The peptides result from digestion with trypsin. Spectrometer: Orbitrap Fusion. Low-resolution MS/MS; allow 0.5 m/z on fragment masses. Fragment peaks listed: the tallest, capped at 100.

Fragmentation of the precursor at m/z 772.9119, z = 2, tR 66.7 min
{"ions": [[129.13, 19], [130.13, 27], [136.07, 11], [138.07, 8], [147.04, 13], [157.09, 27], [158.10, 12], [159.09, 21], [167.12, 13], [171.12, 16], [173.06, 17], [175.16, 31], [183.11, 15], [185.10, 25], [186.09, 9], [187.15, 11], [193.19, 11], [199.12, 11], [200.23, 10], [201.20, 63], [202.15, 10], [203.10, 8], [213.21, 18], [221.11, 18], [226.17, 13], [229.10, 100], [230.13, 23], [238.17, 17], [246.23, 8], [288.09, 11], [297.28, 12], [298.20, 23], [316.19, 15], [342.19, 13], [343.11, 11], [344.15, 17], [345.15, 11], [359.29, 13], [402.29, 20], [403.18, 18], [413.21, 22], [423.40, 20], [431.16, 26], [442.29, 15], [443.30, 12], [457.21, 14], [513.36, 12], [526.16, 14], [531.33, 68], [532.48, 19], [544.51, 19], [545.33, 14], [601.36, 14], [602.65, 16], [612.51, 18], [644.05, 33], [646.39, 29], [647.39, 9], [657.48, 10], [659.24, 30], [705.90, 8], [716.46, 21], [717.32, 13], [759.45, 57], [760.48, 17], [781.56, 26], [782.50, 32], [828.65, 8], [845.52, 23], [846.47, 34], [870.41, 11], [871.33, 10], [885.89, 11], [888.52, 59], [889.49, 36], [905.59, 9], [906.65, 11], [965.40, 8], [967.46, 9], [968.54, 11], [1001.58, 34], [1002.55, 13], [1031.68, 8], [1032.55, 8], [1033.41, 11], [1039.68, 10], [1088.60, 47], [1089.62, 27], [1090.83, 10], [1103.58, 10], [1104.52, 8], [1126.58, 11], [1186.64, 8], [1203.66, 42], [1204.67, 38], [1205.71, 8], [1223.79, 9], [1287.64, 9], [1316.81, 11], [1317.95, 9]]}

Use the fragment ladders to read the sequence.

Precursor m/z 772.9119 at 2+ works out to 1543.809 Da neutral mass.

Starting from water plus a proton (19.018), the y series reads from the C-terminus:
y1 147.04: +128.02 = K/Q
y2 246.23: +99.19 = V
y3 402.29: +156.06 = R
y4 531.33: +129.04 = E
y5 646.39: +115.06 = D
y6 759.45: +113.06 = L/I
y7 888.52: +129.07 = E
y8 1001.58: +113.06 = L/I
y9 1088.60: +87.02 = S
y10 1203.66: +115.06 = D
y11 1316.81: +113.15 = L/I
MH+ - last y ion: 228.01 = a gap, perhaps D + L/I, or E + V, or M + P, or N + N

We read the b series from the N-terminus, starting from a proton (1.007):
b2 229.10: +228.09 = a gap, perhaps D + L/I, or E + V, or M + P, or N + N
b3 342.19: +113.09 = L/I
b4 457.21: +115.02 = D
b6 657.48: +200.27 = a gap, perhaps A + E, or L/I + S, or T + V

Partial sequence: (228.09 Da)LDSLELDERV(K/Q). Any L could be I.

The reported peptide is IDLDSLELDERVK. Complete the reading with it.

ID weighs 228.111, for the gap of 228.09.
Calculated mass 1543.809 Da; observed 1543.809 Da.

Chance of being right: 99%
Labelled peaks:
147.04  y1
246.23  y2
402.29  y3
531.33  y4
646.39  y5
759.45  y6
888.52  y7
1001.58  y8
1088.60  y9
1203.66  y10
1316.81  y11
659.24  y11^2
716.46  y12^2
229.10  b2
342.19  b3
457.21  b4
657.48  b6
129.13  y1-18
130.13  y1-17
513.36  y4-18
1186.64  y10-17
201.20  a2
532.48  y4 iso1
647.39  y5 iso1
760.48  y6 iso1
889.49  y7 iso1
1002.55  y8 iso1
1089.62  y9 iso1
1204.67  y10 iso1
1317.95  y11 iso1